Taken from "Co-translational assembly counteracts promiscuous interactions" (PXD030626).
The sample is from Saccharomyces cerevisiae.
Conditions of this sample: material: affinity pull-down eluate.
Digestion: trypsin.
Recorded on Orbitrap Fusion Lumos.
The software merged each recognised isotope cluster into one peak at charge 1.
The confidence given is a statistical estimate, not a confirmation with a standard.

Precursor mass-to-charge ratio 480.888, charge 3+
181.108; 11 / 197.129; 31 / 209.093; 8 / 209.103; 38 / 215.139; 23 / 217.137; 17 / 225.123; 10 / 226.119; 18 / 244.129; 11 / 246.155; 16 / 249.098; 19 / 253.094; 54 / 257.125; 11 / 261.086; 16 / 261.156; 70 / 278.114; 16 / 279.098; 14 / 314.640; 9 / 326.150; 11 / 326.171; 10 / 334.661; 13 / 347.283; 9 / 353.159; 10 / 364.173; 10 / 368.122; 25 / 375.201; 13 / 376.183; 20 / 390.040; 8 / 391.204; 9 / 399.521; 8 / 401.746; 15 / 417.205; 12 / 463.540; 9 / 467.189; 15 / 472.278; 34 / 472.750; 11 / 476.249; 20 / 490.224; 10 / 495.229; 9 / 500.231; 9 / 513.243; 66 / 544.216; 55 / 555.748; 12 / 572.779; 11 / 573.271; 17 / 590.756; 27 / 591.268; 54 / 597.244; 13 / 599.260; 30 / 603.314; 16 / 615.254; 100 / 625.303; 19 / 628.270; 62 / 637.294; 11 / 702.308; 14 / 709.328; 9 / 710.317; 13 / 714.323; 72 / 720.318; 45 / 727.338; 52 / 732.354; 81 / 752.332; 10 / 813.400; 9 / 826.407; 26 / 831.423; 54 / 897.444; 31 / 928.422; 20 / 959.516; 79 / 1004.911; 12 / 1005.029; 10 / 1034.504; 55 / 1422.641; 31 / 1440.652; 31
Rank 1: [Formyl]-YSQHAVVDHDNK (prob. 85%)
Chemical formula: C61H89N19O22 | Calculated mass: 1439.6430 Da | Intensity explained: 55% | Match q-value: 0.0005 | Protein's organism: Saccharomyces cerevisiae | Precursor neutral mass: 1439.642 Da
Peak annotations:
| m/z | ion |
|---|---|
| 181.108 | HA-CO internal |
| 209.103 | HA internal |
| 244.129 | y(2)-NH3 |
| 253.094 | DH internal |
| 257.125 | y(4)++ |
| 261.086 | b(2)-H2O |
| 261.156 | y(2) |
| 279.098 | b(2) |
| 314.640 | y(5)++ |
| 353.159 | SQH internal |
| 364.173 | y(6)++ |
| 368.122 | DHD internal |
| 376.183 | y(3) |
| 417.205 | y(11)+++ |
| 467.189 | VDHD internal |
| 495.229 | y(4)-H2O |
| 513.243 | y(4) |
| 544.216 | b(4) |
| 572.779 | y(10)-H2O++ |
| 573.271 | y(10)-NH3++ |
| 590.756 | b(10)++ |
| 597.244 | b(5)-H2O |
| 615.254 | b(5) |
| 625.303 | y(11)++ |
| 628.270 | y(5) |
| 709.328 | y(6)-H2O |
| 710.317 | y(6)-NH3 |
| 714.323 | b(6) |
| 727.338 | y(6) |
| 826.407 | y(7) |
| 897.444 | y(8) |
| 928.422 | b(8) |
| 1034.504 | y(9) |
| 1440.652 | p |